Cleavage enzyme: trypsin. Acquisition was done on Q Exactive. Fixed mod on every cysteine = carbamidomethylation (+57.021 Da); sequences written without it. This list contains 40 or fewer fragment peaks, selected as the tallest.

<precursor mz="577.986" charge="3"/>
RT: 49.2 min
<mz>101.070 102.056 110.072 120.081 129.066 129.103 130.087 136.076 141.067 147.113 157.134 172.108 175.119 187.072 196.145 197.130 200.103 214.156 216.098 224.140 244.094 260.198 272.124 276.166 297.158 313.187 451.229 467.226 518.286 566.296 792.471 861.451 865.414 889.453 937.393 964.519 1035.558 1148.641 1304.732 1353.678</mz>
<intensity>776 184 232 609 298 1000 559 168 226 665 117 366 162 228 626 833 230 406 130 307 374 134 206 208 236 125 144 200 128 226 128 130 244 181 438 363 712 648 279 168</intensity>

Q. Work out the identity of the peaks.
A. 101.070: a1+, 120.081: immonium F, 129.066: int. AG, 129.103: y1-H2O+, 130.087: y1-NH3+, 147.113: y1+, 187.072: int. AD, 214.156: a2+, 224.140: b2-H2O+, 244.094: int. ADG, 260.198: y2+, 272.124: int. DGV, 313.187: b3+, 467.226: b5-H2O+, 518.286: y9++, 566.296: b6-H2O+, 792.471: y6+, 964.519: y8+, 1035.558: y9+, 1148.641: y10+, 1304.732: y12+, 1353.678: b13-H2O+

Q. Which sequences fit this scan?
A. QLADGVLAGDRFQTLK
Match confidence: 0.99
Other contenders: none

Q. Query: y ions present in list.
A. y1, y2, y6, y8, y9, y10 and y12.